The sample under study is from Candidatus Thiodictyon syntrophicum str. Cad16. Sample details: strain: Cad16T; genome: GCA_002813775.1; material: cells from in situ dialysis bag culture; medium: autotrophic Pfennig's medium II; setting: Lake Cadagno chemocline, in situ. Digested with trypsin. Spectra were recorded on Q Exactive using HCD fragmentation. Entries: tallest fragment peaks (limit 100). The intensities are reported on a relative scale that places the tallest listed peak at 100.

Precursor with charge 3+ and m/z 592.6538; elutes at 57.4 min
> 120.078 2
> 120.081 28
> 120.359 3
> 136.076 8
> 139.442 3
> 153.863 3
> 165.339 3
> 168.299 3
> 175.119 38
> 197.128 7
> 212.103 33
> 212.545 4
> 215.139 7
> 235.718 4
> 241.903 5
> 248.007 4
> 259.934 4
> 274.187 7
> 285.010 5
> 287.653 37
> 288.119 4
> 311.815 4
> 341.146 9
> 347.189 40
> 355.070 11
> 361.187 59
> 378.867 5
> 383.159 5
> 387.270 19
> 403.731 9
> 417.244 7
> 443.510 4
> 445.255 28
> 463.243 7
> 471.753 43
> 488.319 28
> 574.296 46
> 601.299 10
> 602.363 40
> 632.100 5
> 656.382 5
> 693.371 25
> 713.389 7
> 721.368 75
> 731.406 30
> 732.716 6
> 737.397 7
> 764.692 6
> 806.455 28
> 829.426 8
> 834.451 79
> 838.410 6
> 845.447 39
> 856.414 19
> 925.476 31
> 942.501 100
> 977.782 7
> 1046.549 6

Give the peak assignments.
175.12 [y1 +R], 274.19 [y2 +V], 387.27 [y3 +L], 488.32 [y4 +T], 602.36 [y5 +N], 731.41 [y6 +E], 845.45 [y7 +N], 942.50 [y8 +P], 471.75 [y8(2+)], 445.26 [b4], 574.30 [b5 +E], 287.65 [b5(2+)], 721.37 [b6 +F], 361.19 [b6(2+)], 834.45 [b7 +L], 713.39 [y6-H2O], 925.48 [y8-NH3], 463.24 [y8-NH3(2+)], 693.37 [a6], 806.46 [a7], 197.13 [int. TL-H2O], 212.10 [int. PN], 215.14 [int. TL], 341.15 [int. PNE], 737.40 [int. PIHEFL], 120.08 [Imm-F]

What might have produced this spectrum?
PPIHEFLPNENTLVR
Posterior probability: 0.99